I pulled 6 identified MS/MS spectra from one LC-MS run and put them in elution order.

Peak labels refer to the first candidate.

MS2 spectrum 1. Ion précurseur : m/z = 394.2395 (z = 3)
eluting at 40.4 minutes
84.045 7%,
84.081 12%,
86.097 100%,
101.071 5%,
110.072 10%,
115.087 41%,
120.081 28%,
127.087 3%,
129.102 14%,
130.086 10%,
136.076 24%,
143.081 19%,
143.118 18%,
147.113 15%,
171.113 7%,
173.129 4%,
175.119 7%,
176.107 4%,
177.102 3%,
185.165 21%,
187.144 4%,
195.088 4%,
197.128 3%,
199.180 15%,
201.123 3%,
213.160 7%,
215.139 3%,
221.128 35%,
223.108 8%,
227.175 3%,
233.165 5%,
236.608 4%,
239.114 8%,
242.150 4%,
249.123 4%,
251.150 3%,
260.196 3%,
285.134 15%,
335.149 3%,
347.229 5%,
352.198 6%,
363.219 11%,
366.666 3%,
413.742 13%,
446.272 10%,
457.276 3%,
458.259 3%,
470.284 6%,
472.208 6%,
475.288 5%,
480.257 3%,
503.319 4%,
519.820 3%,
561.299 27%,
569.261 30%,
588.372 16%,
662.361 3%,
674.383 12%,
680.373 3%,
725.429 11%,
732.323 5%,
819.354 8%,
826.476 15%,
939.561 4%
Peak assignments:
* 86.10 = L/I immonium
* 115.09 = a2
* 185.17 = int(VI-28)
* 143.08 = b2
* 143.12 = int(AV-28)
* 588.37 = y5
* 826.48 = y7
* 147.11 = y1
* 129.10 = y1-18
* 413.74 = y7^2
* 84.08 = K-17 immonium
* 363.22 = y6^2
* 725.43 = y6
* 130.09 = y1-17
* 110.07 = H immonium
* 239.11 = int(TH)
* 171.11 = int(AV)
* 213.16 = int(VI)
* 84.05 = Q-17 immonium
* 470.28 = y8^2
* 352.20 = int(ITH)
* 101.07 = Q immonium
* 475.29 = y4
* 347.23 = y3
* 242.15 = b3
* 173.13 = int(SL-28)
* 187.14 = int(IT-28)
* 939.56 = y8
* 458.26 = y4-17
* 457.28 = y4-18
* 251.15 = int(HL)
* 201.12 = int(SL)
* 260.20 = y2
* 215.14 = int(IT)
* 519.82 = y9^2
* 197.13 = int(IT-18)
* 480.26 = int(THLQ)
Peptide: AAVITHLQSLK [near certain]
Mass error: -0.7 ppm
Backbone bonds with an ion: 9 of 10
Precursor neutral mass: 1179.697 Da
Probably co-isolated: TFLSYPHC[+57.0215]R (3+), giving y1 175.12, b2 249.12, y2 335.15, y3 472.21, y4 569.26, y5 732.32, y6 819.35

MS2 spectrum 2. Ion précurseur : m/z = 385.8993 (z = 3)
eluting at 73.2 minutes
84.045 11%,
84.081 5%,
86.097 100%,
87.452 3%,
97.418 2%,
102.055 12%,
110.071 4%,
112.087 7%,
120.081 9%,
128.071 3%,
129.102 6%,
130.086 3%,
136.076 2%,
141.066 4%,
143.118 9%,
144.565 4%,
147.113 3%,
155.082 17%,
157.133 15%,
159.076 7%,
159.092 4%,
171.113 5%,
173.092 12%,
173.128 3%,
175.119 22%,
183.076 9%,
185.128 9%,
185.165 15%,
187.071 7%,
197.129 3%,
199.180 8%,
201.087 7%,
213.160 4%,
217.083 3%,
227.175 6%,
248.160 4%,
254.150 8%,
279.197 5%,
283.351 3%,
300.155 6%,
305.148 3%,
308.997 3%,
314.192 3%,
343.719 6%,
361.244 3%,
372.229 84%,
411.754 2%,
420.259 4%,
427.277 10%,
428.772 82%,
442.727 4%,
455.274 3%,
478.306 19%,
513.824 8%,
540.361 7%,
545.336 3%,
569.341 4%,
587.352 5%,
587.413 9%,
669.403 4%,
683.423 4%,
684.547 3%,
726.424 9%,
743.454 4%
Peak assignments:
* 86.10 = L/I immonium
* 372.23 = y6^2
* 428.77 = y7^2
* 175.12 = y1
* 478.31 = y8^2
* 185.17 = int(VL-28)
* 102.06 = a1
* 173.09 = a2
* 84.05 = E-18 immonium
* 427.28 = y3-17
* 183.08 = b2-18
* 143.12 = int(AV-28)
* 726.42 = y6-17
* 513.82 = y9^2
* 199.18 = int(LL-28)
* 540.36 = y4-17
* 187.07 = int(GE)
* 201.09 = b2
* 159.08 = int(GE-28)
* 112.09 = R-17 immonium
* 343.72 = y5^2
* 300.16 = b3
* 227.18 = int(LL)
* 279.20 = y4^2
* 171.11 = int(AV)
* 669.40 = y5-17
* 743.45 = y6
* 420.26 = y7-17^2
* 213.16 = int(VL)
* 314.19 = y2-17
Peptide: EAVLGELLRR [near certain]
Mass error: -0.9 ppm
Backbone bonds with an ion: 7 of 9
Taxon: Dicentrarchus labrax
Precursor neutral mass: 1154.676 Da

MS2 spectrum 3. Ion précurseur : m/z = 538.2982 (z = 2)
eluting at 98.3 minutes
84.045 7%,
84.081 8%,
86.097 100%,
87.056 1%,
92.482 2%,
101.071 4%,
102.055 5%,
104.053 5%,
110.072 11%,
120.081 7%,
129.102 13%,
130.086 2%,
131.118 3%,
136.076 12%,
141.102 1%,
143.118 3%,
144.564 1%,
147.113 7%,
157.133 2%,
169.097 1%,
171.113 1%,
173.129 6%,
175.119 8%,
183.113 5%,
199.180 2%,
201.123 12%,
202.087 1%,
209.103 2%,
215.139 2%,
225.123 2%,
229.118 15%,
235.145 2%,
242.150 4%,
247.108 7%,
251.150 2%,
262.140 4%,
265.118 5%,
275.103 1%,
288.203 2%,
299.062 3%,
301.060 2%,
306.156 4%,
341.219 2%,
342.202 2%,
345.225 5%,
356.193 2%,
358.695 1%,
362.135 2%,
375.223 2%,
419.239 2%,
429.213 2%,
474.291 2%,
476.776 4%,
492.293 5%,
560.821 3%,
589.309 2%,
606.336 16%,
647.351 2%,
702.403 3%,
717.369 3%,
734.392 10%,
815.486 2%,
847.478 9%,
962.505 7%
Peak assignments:
* 86.10 = L/I immonium
* 606.34 = y5
* 229.12 = b2
* 201.12 = a2
* 734.39 = y6
* 847.48 = y7
* 175.12 = y1
* 962.51 = y8
* 120.08 = F immonium
* 84.05 = Q-17 immonium
* 492.29 = y4
* 345.23 = y3
* 242.15 = int(LQ)
* 101.07 = Q immonium
* 717.37 = y6-17
* 143.12 = int(GI-28)
* 342.20 = b3
* 589.31 = y5-17
* 288.20 = y2
* 356.19 = int(LQN)
* 171.11 = int(GI)
* 87.06 = N immonium
Peptide: IDLQNFGIR [near certain]
Mass error: -0.3 ppm
Backbone bonds with an ion: 8 of 8
Taxon: Dicentrarchus labrax
Precursor neutral mass: 1074.582 Da

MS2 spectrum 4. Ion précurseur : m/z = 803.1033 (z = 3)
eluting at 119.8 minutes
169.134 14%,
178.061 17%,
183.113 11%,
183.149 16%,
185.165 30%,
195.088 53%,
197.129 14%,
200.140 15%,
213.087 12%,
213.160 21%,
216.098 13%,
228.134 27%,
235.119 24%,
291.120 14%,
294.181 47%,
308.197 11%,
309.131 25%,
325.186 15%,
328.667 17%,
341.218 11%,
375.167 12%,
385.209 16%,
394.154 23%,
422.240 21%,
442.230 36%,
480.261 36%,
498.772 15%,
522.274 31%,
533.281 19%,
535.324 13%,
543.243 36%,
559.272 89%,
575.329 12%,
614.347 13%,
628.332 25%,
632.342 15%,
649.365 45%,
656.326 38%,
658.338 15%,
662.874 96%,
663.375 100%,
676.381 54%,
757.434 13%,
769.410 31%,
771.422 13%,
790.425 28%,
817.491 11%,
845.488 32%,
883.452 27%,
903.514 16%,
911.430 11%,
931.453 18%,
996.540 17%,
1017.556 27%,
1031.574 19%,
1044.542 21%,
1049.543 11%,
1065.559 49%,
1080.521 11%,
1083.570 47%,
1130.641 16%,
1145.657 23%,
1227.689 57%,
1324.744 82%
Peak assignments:
* 663.38 = y11^2 iso1
* 662.87 = y11^2
* 1324.74 = y11
* 1227.69 = y10
* 676.38 = y5
* 195.09 = b2
* 1065.56 = b10-18
* 1083.57 = b10
* 294.18 = y2
* 649.37 = int(PPLNLN)
* 656.33 = b6
* 442.23 = b8^2
* 480.26 = y3
* 543.24 = b5
* 769.41 = b7
* 790.43 = y6
* 883.45 = b8
* 228.13 = int(LN)
* 1017.56 = y8
* 309.13 = b3
* 628.33 = a6
* 235.12 = int(PH)
* 422.24 = int(PPLN)
* 533.28 = b10-18^2
* 328.67 = b6^2
* 996.54 = b9
* 1130.64 = y9
* 385.21 = b7^2
* 903.51 = y7
* 200.14 = int(LN-28)
* 325.19 = int(PLN)
* 498.77 = b9^2
* 169.13 = int(PV-28)
* 291.12 = b3-18
* 197.13 = int(PV)
* 614.35 = y10^2
* 535.32 = int(PPLNL)
* 575.33 = int(PHILN)
* 341.22 = int(ILN)
* 308.20 = int(PPL)
Peptide: GHNPHILNLSPPLNLNPVWFK [near certain]
Mass error: -3.3 ppm
Backbone bonds with an ion: 16 of 20
Precursor neutral mass: 2406.288 Da

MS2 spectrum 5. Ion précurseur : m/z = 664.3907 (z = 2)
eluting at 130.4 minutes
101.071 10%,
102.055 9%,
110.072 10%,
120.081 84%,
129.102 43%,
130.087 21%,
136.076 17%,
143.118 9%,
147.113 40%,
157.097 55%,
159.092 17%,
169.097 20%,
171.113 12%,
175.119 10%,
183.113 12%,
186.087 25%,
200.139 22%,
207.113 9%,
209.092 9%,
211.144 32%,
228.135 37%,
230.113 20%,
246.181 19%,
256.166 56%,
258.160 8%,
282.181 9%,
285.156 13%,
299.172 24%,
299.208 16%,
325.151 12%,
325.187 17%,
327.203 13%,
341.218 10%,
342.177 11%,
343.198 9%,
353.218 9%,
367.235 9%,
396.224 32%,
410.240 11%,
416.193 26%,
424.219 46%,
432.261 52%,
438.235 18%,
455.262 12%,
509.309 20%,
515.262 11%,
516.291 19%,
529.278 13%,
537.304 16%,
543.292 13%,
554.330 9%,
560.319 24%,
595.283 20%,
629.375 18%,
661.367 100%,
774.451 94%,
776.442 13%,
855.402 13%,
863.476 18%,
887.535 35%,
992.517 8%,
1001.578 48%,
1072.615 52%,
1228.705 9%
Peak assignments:
* 661.37 = y5
* 774.45 = y6
* 256.17 = b3
* 157.10 = b2
* 1072.62 = y9
* 432.26 = y3
* 1001.58 = y8
* 424.22 = b5-17
* 129.10 = a2
* 147.11 = y1
* 228.14 = int(NL)
* 887.54 = y7
* 416.19 = int(TQW)
* 186.09 = int(AN)
* 299.17 = int(ANL)
* 560.32 = y4
* 200.14 = int(NL-28)
* 130.09 = y1-17
* 230.11 = int(TQ)
* 246.18 = y2
* 159.09 = W immonium
* 325.19 = int(ITQ-18)
* 299.21 = a4
* 537.30 = b6-17
* 327.20 = b4
* 529.28 = int(ITQW)
* 543.29 = y4-17
* 285.16 = int(VAN)
* 171.11 = int(VA)
* 342.18 = int(GVAN)
* 515.26 = int(TQWV)
* 101.07 = Q immonium
* 341.22 = int(NLI)
* 343.20 = int(ITQ)
* 554.33 = b6
* 1228.71 = y11
* 143.12 = int(VA-28)
Peptide: VGVANLITQWVK [near certain]
Mass error: +0.7 ppm
Backbone bonds with an ion: 11 of 11
Taxon: Dicentrarchus labrax
Precursor neutral mass: 1326.767 Da

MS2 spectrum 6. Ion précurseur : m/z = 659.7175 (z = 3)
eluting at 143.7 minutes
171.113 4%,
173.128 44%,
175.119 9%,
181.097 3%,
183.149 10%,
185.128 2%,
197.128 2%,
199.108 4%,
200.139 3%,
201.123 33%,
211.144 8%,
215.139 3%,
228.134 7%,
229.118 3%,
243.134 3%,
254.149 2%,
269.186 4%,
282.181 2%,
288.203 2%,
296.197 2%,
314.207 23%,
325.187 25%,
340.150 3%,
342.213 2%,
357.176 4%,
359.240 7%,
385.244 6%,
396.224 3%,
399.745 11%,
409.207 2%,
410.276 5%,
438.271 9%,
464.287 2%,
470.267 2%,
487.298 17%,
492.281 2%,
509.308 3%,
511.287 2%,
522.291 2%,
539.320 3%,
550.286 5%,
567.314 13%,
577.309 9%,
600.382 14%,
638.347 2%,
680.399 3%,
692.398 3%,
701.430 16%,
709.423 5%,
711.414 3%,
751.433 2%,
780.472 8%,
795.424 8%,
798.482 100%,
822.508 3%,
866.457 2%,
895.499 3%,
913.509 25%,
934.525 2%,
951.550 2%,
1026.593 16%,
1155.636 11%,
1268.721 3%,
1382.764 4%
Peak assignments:
* 798.48 = y7
* 173.13 = a2
* 201.12 = b2
* 913.51 = y8
* 325.19 = int(PLN)
* 314.21 = b3
* 487.30 = y4
* 1026.59 = y9
* 701.43 = y6
* 600.38 = y5
* 567.31 = int(PLNLE)
* 399.75 = y7^2
* 1155.64 = y10
* 183.15 = int(PL-28)
* 175.12 = y1
* 438.27 = int(PLNL)
* 780.47 = y7-18
* 211.14 = int(PL)
* 359.24 = y3
* 228.13 = int(LN)
* 385.24 = b4
* 709.42 = b7
* 199.11 = int(PT)
* 357.18 = int(NLE)
* 171.11 = int(PT-28)
* 1382.76 = y12
* 200.14 = int(LN-28)
* 243.13 = int(LE)
* 1268.72 = y11
* 680.40 = int(PLNLEI)
* 229.12 = int(ID)
* 181.10 = int(PT-18)
* 396.22 = int(APLN)
* 895.50 = y8-18
* 215.14 = int(TI)
* 822.51 = b8
* 692.40 = b7-17
* 197.13 = int(TI-18)
* 342.21 = y3-17
* 470.27 = y4-17
* 288.20 = y2
* 296.20 = b3-18
* 951.55 = b9
* 464.29 = b5-18
* 185.13 = int(LA)
* 511.29 = int(PTIQA)
* 282.18 = int(LAP)
* 934.53 = b9-17
Peptide: SLLAPLNLEIDPTIQAIR [near certain]
Mass error: +0.0 ppm
Backbone bonds with an ion: 15 of 17
Precursor neutral mass: 1976.131 Da

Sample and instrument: Sample from Dicentrarchus labrax. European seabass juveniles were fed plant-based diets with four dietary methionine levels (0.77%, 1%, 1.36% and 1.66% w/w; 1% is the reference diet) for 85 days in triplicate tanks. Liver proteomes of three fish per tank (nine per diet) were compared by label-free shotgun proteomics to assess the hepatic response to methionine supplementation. Sample details: material: liver; time: 85 days of feeding. Digestion was done with trypsin. Data acquired on Q Exactive.